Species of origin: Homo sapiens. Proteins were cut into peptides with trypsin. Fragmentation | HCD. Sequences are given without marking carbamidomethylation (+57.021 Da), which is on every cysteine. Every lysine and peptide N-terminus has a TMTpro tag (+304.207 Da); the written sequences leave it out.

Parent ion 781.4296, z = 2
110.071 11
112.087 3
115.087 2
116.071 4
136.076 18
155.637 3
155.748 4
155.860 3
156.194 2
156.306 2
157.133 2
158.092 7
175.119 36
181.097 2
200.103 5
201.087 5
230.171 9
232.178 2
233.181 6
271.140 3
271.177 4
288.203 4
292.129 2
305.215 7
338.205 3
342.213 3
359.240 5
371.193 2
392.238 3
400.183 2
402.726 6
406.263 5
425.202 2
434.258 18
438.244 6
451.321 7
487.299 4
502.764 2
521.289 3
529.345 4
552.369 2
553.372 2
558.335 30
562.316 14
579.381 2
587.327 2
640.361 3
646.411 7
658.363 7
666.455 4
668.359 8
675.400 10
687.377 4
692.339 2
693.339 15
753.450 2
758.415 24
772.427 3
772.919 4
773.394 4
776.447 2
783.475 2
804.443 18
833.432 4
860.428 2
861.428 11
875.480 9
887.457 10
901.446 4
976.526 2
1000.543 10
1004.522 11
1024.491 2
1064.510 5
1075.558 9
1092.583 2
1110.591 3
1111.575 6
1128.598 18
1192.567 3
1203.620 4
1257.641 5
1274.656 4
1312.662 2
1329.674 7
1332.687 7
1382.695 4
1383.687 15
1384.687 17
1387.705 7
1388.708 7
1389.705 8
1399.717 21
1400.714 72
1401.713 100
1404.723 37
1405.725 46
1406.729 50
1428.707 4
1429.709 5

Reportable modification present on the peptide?
Nope.

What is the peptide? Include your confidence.
EQLEAEAQALR
Estimated confidence: near certain

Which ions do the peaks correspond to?
- Imm-R-NH3, 112.087
- y1-NH3, 158.092
- y1, 175.119
- int. AQA, 271.140
- y2-NH3, 271.177
- y2, 288.203
- whole tag, 305.215
- y3-NH3, 342.213
- y3, 359.240
- int. QLE, 371.193
- int. AEAQ, 400.183
- a1, 406.263
- b1, 434.258
- y4, 487.299
- y5, 558.335
- b2, 562.316
- b3, 675.400
- y6, 687.377
- y7, 758.415
- p-H2O²⁺, 772.427
- p-NH3²⁺, 772.919
- a4, 776.447
- b4, 804.443
- b5, 875.480
- y8, 887.457
- a6, 976.526
- y9, 1000.543
- b6, 1004.522
- b7, 1075.558
- y10-H2O, 1110.591
- y10-NH3, 1111.575
- y10, 1128.598
- b8, 1203.620
- b9, 1274.656

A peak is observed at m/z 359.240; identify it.
The peak at m/z 359.240 is the ion y3, which here means the last 3 residues (ALR), charge 1+.

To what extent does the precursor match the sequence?
The expected m/z is 781.4289, making the error +0.9 ppm.